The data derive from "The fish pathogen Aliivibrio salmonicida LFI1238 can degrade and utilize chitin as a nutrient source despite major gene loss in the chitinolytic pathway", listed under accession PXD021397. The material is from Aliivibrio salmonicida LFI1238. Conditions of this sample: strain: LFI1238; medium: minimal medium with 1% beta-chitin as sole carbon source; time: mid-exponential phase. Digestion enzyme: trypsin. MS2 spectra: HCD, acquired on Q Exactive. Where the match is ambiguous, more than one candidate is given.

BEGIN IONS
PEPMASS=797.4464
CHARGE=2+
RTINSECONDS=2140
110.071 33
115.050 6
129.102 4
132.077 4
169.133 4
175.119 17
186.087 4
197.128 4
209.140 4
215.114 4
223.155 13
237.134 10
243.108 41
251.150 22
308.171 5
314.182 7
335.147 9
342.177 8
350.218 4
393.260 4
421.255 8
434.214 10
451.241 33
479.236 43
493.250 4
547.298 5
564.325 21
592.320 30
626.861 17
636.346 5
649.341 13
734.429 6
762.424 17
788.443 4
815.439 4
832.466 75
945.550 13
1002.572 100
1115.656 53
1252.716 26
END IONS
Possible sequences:
* GGQVHLGLPVFNTVR, confident, 99%
Modified residues: none
Molecular formula: C72H116N22O19
Calculated monoisotopic mass: 1592.8787 Da
Share of listed intensity explained: 94%
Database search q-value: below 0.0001
Protein: Succinate--CoA ligase [ADP-forming] subunit alpha (sucD, B6EHV7)
Neutral mass: 1592.878 Da
What each peak is:
imm(H) 110.071
b2 115.050
internal-PV-CO 169.133
y1 175.119
internal-GQ 186.087
internal-PV 197.128
internal-VH-CO 209.140
a3 215.114
internal-HL-CO 223.155
internal-VH 237.134
b3 243.108
internal-HL 251.150
internal-HLG 308.171
a4 314.182
b4 342.177
internal-VHL 350.218
internal-HLGL 421.255
a5 451.241
b5 479.236
a6 564.325
b6 592.320
y11++ 626.861
y5 636.346
b7 649.341
a8 734.429
b8 762.424
p-H2O++ 788.443
y7-NH3 815.439
y7 832.466
y8 945.550
y9 1002.572
y10 1115.656
y11 1252.716